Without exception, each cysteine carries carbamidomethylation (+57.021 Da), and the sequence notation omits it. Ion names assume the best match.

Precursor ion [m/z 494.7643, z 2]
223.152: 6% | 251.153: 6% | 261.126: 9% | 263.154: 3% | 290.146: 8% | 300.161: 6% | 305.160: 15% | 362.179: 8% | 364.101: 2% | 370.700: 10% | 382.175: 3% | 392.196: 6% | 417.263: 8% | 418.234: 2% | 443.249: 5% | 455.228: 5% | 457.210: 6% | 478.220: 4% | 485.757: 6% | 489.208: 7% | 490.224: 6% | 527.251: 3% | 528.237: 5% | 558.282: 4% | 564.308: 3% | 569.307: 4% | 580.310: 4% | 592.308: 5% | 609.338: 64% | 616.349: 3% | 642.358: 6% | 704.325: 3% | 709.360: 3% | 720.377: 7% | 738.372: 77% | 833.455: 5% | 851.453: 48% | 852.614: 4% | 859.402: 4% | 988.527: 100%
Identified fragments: 609.338: y5, 738.372: y6, 851.453: y7, 251.153: b2, 580.310: b5, 305.160: y2-NH3, 392.196: y3-NH3, 592.308: y5-NH3, 720.377: y6-H2O, 833.455: y7-H2O, 362.179: b3-H2O, 223.152: a2, 485.757: prec-H2O^2, 988.527: prec, 443.249: int LELS
Ranking:
- HLELSSFR, 99%
Precursor error: +0.3 ppm | Cleavages seen: 4 of 7 | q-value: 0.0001 | Measured neutral mass: 987.514 Da | Residues the ladder does not order: L4-S5, S6-R8

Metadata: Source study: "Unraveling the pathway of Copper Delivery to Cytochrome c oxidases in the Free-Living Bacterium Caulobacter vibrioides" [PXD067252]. Organism: Caulobacter vibrioides NA1000. The study examines how Caulobacter vibrioides delivers copper to its aa3-type and cbb3-type cytochrome c oxidases, including the roles of the FixI ATPase, the PccA chaperone, CtaG and the outer membrane receptor TccA. Label-free proteomics compared whole-cell proteomes of wild type and Cu-trafficking or oxidase mutants, and of cells grown aerobically or microaerobically in PYE medium. Sample conditions: strain: NA1000; material: whole cells. Digestion protease: trypsin. Mass spectrometer used: timsTOF Pro.